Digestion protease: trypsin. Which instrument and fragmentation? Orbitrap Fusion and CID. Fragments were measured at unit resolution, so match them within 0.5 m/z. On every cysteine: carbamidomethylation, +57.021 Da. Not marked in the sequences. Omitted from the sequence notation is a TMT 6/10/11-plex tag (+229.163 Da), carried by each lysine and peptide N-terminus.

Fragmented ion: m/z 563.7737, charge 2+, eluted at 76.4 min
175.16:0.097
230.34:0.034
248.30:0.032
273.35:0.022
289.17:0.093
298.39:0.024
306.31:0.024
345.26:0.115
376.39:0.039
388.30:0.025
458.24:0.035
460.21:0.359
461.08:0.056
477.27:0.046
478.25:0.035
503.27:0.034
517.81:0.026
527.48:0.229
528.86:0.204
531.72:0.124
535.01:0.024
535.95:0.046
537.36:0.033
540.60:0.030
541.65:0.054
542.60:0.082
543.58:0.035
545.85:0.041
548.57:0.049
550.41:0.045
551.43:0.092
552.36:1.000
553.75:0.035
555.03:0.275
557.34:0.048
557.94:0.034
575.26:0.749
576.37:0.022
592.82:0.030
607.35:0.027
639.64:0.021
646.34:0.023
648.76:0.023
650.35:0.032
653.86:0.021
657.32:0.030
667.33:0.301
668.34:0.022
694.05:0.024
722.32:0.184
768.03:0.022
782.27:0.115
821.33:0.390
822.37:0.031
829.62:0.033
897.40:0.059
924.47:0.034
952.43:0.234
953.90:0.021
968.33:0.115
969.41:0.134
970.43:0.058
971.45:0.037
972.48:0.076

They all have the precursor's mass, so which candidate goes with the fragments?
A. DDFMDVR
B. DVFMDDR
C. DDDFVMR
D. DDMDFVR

Choice C (DDDFVMR). Looking at matched b and y ions, we get 7 for A, 6 for B, 11 for C and 7 for D.

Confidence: near certain
Peaks accounted for:
ion	m/z
y_1	175.16
y_2-NH3	289.17
y_2	306.31
b_1	345.26
y_3-NH3	388.30
b_2	460.21
b_2+i	461.08
y_4	552.36
p-H2O^2	555.03
b_3-H2O	557.34
b_3	575.26
b_3+i	576.37
y_5-NH3	650.35
y_5	667.33
y_5+i	668.34
b_4	722.32
y_6	782.27
b_5	821.33
b_5+i	822.37
a_6	924.47
b_6	952.43